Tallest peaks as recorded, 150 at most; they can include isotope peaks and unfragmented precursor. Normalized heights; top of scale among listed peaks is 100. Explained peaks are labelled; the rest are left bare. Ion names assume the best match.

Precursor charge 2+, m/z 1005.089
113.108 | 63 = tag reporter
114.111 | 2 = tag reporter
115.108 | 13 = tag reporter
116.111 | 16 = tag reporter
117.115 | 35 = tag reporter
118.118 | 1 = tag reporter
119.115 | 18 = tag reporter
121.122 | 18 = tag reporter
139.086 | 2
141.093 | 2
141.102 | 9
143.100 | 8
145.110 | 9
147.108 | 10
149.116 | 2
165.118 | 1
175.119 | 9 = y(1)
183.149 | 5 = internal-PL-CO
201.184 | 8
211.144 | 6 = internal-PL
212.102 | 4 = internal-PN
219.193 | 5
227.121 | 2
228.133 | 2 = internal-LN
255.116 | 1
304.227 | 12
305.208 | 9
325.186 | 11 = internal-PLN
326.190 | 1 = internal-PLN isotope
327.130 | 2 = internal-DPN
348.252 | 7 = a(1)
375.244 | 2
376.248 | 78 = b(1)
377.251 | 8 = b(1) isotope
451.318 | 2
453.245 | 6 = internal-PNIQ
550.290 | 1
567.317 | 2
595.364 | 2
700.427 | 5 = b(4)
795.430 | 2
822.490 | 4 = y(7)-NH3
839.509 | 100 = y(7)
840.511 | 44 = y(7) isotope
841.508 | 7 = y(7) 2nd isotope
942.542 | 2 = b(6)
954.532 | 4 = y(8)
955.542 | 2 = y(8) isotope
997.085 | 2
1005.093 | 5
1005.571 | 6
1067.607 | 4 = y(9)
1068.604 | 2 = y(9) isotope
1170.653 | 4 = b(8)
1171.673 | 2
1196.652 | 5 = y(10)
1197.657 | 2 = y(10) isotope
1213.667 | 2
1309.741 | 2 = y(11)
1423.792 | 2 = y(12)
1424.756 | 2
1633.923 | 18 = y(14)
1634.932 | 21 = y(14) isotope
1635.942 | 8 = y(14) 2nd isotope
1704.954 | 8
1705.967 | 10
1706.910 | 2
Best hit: [iTRAQ8plex]-APLNLEIDPNIQIVR
Est. probability: 99%
Competing matches: -
Modifications: an iTRAQ 8-plex tag on the N-terminus | Molecular formula: C83[13C]7H153N24[15N]O26 | Matched intensity: 81% | Cleavages seen: 8 of 14 | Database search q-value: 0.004 | Peptide ends: one end was not made by the enzyme | Order taken from the database: P2-L3, P9-V14

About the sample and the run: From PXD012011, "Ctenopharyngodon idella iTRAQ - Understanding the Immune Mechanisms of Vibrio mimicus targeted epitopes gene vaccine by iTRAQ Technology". Sample: Ctenopharyngodon idella. Protein extraction, trypsin digestion, iTRAQ 8-plex labelling (119, 121), strong cation exchange fractionation into 12 fractions, C18 desalting, nano-LC-MS/MS. Enzyme used for proteolysis: trypsin. What were the spectra measured on? Q Exactive.